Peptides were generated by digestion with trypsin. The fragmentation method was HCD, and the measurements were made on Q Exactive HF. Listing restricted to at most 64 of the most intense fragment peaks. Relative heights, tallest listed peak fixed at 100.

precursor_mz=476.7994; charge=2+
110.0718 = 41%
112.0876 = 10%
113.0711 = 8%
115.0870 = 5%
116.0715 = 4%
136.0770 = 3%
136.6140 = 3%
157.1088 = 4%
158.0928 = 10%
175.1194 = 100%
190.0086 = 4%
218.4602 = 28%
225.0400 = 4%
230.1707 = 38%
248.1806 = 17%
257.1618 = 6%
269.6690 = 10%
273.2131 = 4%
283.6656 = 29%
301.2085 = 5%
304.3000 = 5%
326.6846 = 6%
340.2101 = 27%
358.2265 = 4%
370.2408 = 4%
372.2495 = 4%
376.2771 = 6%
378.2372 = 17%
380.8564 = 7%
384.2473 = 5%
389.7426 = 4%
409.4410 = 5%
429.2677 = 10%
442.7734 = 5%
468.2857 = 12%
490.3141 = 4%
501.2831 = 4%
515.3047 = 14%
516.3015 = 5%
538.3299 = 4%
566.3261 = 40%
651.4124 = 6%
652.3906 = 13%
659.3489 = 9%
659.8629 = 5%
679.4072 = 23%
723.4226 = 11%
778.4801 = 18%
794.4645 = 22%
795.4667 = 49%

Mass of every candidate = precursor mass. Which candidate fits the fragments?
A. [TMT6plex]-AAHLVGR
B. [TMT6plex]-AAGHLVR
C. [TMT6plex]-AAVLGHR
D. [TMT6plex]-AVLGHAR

[TMT6plex]-AAGHLVR, listed as B.

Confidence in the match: 90%
Explained peaks: imm(H) (110.0718), imm(R-NH3) (112.0876), y1-H2O (157.1088), y1-NH3 (158.0928), y1 (175.1194), intact tag (230.1707), y2-NH3 (257.1618), a1 (273.2131), b4++ (283.6656), b1 (301.2085), b5++ (340.2101), b2 (372.2495), b6++ (389.7426), b3 (429.2677), parent-NH3++ (468.2857), a4 (538.3299), b4 (566.3261), a5 (651.4124), y6 (652.3906), b5 (679.4072), b6 (778.4801)